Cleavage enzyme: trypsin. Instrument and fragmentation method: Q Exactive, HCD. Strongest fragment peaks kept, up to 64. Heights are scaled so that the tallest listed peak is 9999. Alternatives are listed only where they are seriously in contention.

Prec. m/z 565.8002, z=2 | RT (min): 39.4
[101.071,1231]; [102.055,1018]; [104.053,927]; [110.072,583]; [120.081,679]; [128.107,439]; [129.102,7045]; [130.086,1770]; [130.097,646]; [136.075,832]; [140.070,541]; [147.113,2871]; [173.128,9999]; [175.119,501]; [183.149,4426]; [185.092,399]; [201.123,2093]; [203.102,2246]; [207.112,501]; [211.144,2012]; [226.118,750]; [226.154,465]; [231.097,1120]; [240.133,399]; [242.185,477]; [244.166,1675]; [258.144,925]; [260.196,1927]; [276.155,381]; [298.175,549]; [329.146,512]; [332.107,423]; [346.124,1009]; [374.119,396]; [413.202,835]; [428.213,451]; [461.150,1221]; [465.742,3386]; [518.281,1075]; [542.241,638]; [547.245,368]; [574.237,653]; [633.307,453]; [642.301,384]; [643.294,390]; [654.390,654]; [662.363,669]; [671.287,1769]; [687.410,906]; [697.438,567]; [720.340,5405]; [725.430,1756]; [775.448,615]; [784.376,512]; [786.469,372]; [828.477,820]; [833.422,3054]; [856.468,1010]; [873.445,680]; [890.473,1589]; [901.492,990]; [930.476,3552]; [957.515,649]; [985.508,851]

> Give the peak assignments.
y1 at 147.113 | y2 at 260.196 | y4 at 518.281 | y5 at 633.307 | y6 at 720.340 | y7 at 833.422 | y8 at 930.476 | y8++ at 465.742 | b2 at 201.123 | b3 at 298.175 | y1-H2O at 129.102 | y1-NH3 at 130.086 | y2-H2O at 242.185 | a2 at 173.128 | PL-CO internal at 183.149 | PL internal at 211.144 | SDE internal at 332.107 | DEE internal at 374.119 | PLSD internal at 413.202 | SDEE internal at 461.150 | PLSDE internal at 542.241 | PLSDEE internal at 671.287 | imm(E) at 102.055

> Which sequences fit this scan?
TVPLSDEEIK
Match confidence: 99%

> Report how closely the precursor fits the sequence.
Theory gives m/z 565.8006; the error is then -0.7 ppm.

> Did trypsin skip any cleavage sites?
No missed sites.

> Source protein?
Serrate RNA effector molecule homolog (Ars2, Q9V9K7), residues 776 to 785; number of other genes with the same peptide: 1.